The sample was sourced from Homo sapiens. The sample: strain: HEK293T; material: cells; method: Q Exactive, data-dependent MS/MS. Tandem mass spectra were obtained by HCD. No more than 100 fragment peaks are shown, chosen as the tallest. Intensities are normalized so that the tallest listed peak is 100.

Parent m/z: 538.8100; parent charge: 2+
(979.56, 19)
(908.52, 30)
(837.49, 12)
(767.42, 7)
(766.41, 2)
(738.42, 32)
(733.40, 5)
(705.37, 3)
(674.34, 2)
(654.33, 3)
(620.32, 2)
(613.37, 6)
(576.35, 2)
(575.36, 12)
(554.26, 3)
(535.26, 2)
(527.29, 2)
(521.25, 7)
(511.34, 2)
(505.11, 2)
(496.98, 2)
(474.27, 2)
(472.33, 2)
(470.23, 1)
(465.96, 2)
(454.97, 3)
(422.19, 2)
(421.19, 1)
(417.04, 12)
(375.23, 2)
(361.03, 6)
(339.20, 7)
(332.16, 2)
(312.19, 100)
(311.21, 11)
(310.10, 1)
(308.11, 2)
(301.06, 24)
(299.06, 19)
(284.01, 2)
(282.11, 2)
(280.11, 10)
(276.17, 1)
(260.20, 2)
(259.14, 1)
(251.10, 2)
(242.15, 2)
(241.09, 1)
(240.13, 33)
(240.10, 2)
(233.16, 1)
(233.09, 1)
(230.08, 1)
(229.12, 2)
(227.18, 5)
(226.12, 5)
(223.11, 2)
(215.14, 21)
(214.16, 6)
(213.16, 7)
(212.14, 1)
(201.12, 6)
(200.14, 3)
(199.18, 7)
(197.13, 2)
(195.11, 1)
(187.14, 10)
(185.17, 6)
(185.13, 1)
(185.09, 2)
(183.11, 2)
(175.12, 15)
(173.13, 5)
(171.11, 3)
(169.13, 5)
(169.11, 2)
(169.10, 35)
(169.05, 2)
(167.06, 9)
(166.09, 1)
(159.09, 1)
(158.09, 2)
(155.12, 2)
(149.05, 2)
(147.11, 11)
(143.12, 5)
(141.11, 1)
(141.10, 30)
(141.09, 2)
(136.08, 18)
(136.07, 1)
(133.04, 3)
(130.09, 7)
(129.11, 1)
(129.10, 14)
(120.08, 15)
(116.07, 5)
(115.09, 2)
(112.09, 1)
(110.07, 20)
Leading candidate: PAAVYSLVTR - 99%
PTMs: none
Calculated mass: 1075.6026 Da
Matched intensity: 36%
Bonds covered: 8 of 9
Protein: Transient receptor potential cation channel subfamily M member 4 (TRPM4, Q8TD43)
Location: 99-108
Measured neutral mass: 1075.605 Da
Stretches of unproven order: S6-L7
Explained peaks: 112.09 [immonium R-NH3], 136.08 [immonium Y], 141.10 [a2], 158.09 [y1-NH3], 169.10 [b2], 175.12 [y1], 212.14 [a3], 240.13 [b3], 242.15 [AAV internal], 259.14 [y2-NH3], 276.17 [y2], 311.21 [a4], 339.20 [b4], 375.23 [y3], 575.36 [y5], 738.42 [y6], 837.49 [y7], 908.52 [y8], 979.56 [y9]